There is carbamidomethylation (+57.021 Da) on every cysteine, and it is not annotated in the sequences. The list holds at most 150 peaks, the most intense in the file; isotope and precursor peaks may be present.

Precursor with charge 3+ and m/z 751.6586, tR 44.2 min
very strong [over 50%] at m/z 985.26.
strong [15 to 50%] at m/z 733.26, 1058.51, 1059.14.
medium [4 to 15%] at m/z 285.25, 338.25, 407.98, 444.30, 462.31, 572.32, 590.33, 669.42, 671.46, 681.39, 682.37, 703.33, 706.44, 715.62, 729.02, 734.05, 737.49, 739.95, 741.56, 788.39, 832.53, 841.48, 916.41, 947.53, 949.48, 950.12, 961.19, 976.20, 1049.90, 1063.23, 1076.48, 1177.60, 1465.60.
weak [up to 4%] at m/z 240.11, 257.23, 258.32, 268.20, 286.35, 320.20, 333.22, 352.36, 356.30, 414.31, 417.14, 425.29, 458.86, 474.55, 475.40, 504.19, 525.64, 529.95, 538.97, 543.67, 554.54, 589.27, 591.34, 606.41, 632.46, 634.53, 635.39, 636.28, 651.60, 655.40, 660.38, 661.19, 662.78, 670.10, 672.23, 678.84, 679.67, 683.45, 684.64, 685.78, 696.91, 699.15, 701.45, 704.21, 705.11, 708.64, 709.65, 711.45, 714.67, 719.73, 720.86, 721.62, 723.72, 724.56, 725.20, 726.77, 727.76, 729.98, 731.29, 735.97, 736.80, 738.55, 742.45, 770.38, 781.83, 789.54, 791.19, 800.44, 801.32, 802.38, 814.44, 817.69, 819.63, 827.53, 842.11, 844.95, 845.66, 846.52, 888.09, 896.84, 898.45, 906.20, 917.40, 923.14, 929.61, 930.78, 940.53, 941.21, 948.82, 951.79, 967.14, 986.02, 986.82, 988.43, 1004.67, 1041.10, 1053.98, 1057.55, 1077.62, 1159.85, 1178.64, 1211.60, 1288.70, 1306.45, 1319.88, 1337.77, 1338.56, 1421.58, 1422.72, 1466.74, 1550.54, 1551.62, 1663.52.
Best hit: HFASETDGACTEDEIKEGEK, probability 0.99
Chemical formula: C92H141N25O39S | Mass error: +0.0 ppm | Matched intensity: 49% | Cleavages seen: 12 of 19 | Protein: G2/mitotic-specific cyclin-2 (CLB2, P24869) | Residues: 327-346 | Order not fixed by the main ion series: H1-F2, S4-E5, T6-D7, C10-E12, E14-I15, G18-E19
Explained peaks: 257.23: a2, 285.25: b2, 333.22: y3, 338.25: b3-18, 444.30: y4-18, 458.86: b9^2, 462.31: y4, 590.33: y5, 591.34: y5 iso1, 669.42: y11^2, 705.11: y12^2, 733.26: y13^2, 788.39: b7, 789.54: b7 iso1, 841.48: y15^2, 898.45: b9-18, 916.41: b9, 917.40: b9 iso1, 947.53: y8, 949.48: y17^2, 961.19: b17^2, 976.20: y18-18^2, 985.26: y18^2, 1053.98: b19^2, 1058.51: y19^2 or y9-18, 1337.77: y11, 1421.58: b13, 1422.72: b13 iso1

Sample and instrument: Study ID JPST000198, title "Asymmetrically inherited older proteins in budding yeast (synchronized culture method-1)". The origin of the sample is Saccharomyces cerevisiae. Sample conditions: material: mother cells; treatment: alpha-factor synchronization; time: one cell cycle after G1 release; fraction: fraction 3. Enzyme used for proteolysis: trypsin. These spectra were measured on LTQ Orbitrap. Expect fragment mass errors of up to 0.5 m/z.